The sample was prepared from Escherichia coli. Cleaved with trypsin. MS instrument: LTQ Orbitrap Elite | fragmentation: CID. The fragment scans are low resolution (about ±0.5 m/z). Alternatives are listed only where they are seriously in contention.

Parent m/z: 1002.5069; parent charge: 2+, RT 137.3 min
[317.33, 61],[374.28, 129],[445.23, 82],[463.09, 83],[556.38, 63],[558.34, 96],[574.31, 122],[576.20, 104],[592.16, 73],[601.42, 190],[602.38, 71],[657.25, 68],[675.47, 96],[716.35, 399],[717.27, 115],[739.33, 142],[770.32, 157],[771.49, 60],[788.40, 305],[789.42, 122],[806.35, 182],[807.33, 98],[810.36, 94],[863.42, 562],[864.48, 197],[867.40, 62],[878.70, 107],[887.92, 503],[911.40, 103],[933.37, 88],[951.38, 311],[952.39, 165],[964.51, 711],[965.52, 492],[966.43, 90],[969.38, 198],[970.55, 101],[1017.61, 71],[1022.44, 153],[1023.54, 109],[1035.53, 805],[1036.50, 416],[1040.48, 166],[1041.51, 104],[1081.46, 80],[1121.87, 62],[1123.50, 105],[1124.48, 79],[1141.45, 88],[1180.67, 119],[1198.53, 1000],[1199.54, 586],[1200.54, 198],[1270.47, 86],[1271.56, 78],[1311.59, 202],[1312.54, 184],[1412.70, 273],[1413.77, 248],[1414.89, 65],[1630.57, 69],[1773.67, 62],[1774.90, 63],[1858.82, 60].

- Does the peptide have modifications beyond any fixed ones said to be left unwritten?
  No reportable modification.

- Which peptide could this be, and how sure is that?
  * TEPTYTLYATFDNIGGLK - 0.99

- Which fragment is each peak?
  y11: 1198.53
y10: 1035.53
y9: 964.51
y11+i: 1199.54
y8: 863.42
y16^2: 887.92
y9+i: 965.52
y10+i: 1036.50
y7: 716.35
b8-H2O: 951.38
y14^2 or b7-H2O: 788.40
y13: 1412.70
y13+i: 1413.77
y12: 1311.59
b8: 969.38
y8+i: 864.48
y6: 601.42
y12+i: 1312.54
b7: 806.35
b9: 1040.48
b8-H2O+i: 952.39
b9-H2O: 1022.44
y4: 374.28
b5-H2O: 574.31
y7+i: 717.27
b9-H2O+i: 1023.54
b10-H2O: 1123.50
b9+i: 1041.51
b8+i: 970.55
b7+i: 807.33
b10: 1141.45
b11-H2O: 1270.47
b5: 592.16
y10-H2O: 1017.61
y6+i: 602.38
b14: 1630.57
y3: 317.33

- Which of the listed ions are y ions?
  y3, y4, y6, y7, y8, y9, y10, y11, y12, y13 and y16.

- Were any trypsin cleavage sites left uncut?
  The peptide contains none.